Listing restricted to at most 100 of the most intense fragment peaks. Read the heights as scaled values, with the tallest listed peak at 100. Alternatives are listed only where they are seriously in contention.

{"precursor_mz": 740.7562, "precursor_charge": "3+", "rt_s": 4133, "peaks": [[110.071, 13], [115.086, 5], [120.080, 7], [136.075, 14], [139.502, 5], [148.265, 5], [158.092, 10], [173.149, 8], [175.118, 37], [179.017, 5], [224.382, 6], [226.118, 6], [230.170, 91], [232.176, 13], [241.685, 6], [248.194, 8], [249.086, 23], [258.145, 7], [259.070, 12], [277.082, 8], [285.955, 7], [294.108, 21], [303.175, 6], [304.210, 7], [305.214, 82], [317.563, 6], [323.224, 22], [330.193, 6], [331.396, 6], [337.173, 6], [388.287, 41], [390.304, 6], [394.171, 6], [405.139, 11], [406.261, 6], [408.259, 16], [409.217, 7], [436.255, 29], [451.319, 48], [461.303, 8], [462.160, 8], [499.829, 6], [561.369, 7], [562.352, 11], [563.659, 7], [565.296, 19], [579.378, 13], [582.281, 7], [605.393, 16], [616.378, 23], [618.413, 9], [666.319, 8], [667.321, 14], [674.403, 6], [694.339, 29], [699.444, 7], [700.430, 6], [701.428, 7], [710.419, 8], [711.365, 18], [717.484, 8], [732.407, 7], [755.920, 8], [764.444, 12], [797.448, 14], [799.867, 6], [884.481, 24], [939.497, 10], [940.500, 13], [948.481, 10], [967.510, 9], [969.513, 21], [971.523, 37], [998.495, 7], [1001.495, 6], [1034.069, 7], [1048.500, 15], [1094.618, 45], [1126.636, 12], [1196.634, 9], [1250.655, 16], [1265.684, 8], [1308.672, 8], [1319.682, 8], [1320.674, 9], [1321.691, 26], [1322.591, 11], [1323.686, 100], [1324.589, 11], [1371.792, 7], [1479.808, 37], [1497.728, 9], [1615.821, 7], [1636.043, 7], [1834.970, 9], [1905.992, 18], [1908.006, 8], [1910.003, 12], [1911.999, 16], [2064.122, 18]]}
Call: [TMTpro]-MEEK[TMTpro]PLSSMQK[TMTpro], probability 99%
Molecular formula: C78[13C]21H169N17[15N]6O28S2 | Error: -0.3 ppm | Taxon: Mus musculus | Neutral mass: 2219.247 Da | Order taken from the database: P5-L6
Assignments: cleaved tag 305.214; y1 451.319; y7 1094.618; b1 436.255; b3 694.339; y5 884.481; b2 565.296; a1 408.259; y4 797.448; y2 579.378; b4 1126.636; y2-NH3 562.352; y3 710.419; b8++ 755.920; y2-H2O 561.369

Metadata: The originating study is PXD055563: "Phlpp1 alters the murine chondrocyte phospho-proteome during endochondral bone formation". organism=Mus musculus. Experimental condition: material: chondrocytes; extract: total protein (unenriched); fraction: 10. The digesting enzyme was trypsin. Data were collected on Orbitrap Fusion Lumos.